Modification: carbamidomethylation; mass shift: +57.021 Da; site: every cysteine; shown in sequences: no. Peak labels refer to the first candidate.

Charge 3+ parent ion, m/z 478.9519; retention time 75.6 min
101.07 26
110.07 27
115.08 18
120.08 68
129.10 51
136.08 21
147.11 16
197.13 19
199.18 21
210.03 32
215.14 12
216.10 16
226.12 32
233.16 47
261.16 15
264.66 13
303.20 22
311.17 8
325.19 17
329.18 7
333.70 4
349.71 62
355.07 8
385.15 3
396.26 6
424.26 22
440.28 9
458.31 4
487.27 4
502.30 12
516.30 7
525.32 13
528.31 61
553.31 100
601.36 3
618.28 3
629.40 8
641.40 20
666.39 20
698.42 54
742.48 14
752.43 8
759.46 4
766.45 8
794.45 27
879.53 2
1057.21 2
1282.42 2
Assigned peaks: 147.11 -> y1, 303.20 -> y3, 528.31 -> y5, 264.66 -> y5++, 641.40 -> y6, 424.26 -> b4, 553.31 -> b5, 666.39 -> b6, 333.70 -> b6++, 794.45 -> b7, 129.10 -> y1-H2O, 752.43 -> y7-NH3, 120.08 -> b2-NH3++, 325.19 -> b6-NH3++, 766.45 -> a7, 197.13 -> internal VP, 226.12 -> internal PQ, 101.07 -> Imm-Q
Best candidate: RVPAEIQLPQVGK
Chance of being right: 99%
Mods: none
Theoretical neutral mass: 1433.8354 Da
Precursor mass error: -1.1 ppm
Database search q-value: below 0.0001
Measured neutral mass: 1433.834 Da
Order taken from the database: R1-A4, P9-Q10, V11-G12

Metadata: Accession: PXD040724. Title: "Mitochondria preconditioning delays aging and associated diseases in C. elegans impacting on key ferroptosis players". The sample comes from Caenorhabditis elegans. Sample conditions: material: whole worms; extract: tryptic digest of worm lysate. Proteolysis: trypsin. The experiment used Q Exactive as its mass spectrometer.